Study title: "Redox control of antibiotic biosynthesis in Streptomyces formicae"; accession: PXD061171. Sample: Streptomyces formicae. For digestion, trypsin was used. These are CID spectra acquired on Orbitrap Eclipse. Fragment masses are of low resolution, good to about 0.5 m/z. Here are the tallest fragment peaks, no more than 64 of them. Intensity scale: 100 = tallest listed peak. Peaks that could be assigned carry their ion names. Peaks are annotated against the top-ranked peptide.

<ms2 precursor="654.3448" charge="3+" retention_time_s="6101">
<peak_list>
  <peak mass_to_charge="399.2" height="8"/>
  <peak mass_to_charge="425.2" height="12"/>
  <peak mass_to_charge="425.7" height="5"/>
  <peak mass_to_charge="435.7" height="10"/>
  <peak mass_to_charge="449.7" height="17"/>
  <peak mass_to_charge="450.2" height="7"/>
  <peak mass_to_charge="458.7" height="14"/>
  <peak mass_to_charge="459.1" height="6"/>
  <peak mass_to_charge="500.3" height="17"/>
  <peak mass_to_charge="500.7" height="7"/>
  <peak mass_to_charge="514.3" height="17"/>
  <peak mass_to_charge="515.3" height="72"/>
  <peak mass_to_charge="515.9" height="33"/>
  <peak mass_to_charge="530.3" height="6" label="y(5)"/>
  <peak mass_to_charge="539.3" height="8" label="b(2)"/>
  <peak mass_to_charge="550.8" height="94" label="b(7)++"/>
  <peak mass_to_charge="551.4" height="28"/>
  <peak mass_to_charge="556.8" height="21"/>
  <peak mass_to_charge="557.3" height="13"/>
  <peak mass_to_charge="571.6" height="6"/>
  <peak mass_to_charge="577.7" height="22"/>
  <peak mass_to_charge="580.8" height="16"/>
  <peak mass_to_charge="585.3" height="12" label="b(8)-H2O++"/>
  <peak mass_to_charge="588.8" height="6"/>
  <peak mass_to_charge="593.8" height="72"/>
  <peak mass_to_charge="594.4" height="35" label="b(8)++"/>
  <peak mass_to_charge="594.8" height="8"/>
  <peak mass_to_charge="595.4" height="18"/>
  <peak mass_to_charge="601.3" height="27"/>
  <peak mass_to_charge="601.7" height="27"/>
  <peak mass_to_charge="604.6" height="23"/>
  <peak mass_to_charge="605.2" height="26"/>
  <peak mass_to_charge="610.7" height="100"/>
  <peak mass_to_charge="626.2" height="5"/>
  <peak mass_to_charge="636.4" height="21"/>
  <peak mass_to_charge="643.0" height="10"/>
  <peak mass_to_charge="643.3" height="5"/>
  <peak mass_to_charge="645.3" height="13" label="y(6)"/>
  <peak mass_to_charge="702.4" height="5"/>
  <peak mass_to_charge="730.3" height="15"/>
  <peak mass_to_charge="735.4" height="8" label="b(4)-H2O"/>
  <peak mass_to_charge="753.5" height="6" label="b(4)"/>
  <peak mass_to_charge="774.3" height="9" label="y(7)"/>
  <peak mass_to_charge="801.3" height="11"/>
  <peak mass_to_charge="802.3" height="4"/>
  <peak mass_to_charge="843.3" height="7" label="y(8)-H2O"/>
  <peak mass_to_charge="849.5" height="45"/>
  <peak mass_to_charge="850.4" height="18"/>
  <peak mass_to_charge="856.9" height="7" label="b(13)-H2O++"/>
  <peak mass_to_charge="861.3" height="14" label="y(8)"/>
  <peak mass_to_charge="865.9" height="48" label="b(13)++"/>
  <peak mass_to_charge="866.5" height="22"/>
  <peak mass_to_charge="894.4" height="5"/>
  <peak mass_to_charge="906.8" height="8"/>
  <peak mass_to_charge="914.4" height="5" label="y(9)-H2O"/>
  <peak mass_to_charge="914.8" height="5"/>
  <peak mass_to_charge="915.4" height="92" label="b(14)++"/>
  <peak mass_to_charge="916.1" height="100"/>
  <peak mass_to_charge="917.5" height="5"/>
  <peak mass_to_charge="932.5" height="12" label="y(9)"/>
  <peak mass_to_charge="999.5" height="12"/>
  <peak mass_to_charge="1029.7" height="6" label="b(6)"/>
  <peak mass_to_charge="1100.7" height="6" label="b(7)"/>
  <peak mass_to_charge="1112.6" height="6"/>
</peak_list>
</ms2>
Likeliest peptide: [TMTpro]-SFLTYIASEDGQNVL
Conf.: very strong, 99%
Modifications: a TMTpro tag on the N-terminus; Bonds covered: 9 of 14; From protein: Phosphate-binding protein (KY5_3809, A0A291QBG6); Residues: 336-350; Protein's organism: Streptomyces formicae; Peptide ends: one end was not made by the enzyme; Stretches of unproven order: S1-F2, L3-T4, Y5-I6, G11-N13